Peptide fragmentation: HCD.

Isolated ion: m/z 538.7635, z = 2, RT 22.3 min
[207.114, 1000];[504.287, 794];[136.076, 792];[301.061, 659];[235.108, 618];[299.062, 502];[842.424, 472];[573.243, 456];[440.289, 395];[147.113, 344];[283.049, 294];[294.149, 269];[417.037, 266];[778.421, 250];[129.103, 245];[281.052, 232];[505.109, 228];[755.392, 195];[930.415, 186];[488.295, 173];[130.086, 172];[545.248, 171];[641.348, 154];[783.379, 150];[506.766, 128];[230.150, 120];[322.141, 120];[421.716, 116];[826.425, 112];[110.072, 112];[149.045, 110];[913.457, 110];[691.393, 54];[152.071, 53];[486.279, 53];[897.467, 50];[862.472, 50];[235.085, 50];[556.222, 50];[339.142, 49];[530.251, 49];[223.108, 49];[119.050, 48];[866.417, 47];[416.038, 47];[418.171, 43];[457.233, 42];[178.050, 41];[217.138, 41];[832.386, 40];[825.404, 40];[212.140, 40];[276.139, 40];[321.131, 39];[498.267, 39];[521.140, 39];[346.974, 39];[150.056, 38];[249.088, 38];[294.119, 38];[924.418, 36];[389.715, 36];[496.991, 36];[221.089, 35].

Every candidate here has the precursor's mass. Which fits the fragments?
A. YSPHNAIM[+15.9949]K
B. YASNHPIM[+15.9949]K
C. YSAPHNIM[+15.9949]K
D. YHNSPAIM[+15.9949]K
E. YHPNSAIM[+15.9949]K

(B)
The matched b and y ions number 7 for A, 14 for B, 9 for C, 6 for D and 6 for E.

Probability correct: 0.99
What each peak is: 110.072: Imm-H | 129.103: y1-H2O | 130.086: y1-NH3 | 136.076: Imm-Y | 147.113: y1 | 207.114: a2 | 230.150: y2-CH4SO | 235.108: b2 | 276.139: y2-H2O | 294.149: y2 | 321.131: int SNH-H2O | 322.141: b3 | 339.142: int SNH | 389.715: y7-CH4SO++ | 418.171: b4-H2O | 421.716: y7++ | 440.289: y4-CH4SO | 457.233: y8++ | 486.279: y4-H2O | 504.287: y4 | 506.766: precursor-CH4SO++ | 530.251: precursor-NH3++ | 545.248: a5 | 556.222: b5-NH3 | 573.243: b5 | 641.348: y5 | 691.393: y6-CH4SO | 755.392: y6 | 778.421: y7-CH4SO | 783.379: b7 | 825.404: y7-NH3 | 842.424: y7 | 866.417: b8-CH4SO | 913.457: y8 | 930.415: b8